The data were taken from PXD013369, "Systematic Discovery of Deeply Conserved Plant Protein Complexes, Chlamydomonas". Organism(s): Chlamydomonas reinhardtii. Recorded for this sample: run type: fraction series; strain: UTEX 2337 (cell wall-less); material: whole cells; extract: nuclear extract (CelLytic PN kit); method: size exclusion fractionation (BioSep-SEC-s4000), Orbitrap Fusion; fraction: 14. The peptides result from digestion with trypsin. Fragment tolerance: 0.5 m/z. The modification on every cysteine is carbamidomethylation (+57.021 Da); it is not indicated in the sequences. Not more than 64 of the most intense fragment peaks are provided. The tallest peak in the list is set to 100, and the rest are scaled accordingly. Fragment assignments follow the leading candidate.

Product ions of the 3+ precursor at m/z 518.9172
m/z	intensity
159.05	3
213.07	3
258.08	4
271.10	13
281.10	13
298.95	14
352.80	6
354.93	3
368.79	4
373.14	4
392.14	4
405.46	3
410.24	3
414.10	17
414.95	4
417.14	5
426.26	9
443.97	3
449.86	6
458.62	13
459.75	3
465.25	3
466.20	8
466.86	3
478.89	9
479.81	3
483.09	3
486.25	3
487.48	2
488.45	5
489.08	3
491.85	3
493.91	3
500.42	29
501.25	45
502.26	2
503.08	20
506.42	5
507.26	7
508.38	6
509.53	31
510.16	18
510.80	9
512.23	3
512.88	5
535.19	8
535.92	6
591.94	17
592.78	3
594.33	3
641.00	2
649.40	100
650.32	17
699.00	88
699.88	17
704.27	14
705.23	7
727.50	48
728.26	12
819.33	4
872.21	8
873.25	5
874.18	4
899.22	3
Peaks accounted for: 258.08 b_3, 368.79 b_7(2+), 373.14 b_4, 410.24 y_6(2+), 426.26 b_8(2+), 478.89 y_7(2+), 486.25 b_5, 591.94 y_9(2+), 649.40 y_10(2+), 699.00 y_11(2+), 704.27 y_5, 705.23 y_5 M+1, 727.50 y_12(2+), 819.33 y_6
Suggested sequence: TGVDLLHDPWCNK [very strong, 99%]
Calculated monoisotopic mass: 1553.7297 Da
Error: +0.1 ppm
Share of listed intensity explained: 43%
Bond coverage: 8 of 12
From protein: Malic enzyme (CHLRE_06g268750v5, A0A2K3DN65)
Species: Chlamydomonas reinhardtii
Observed mass: 1553.730 Da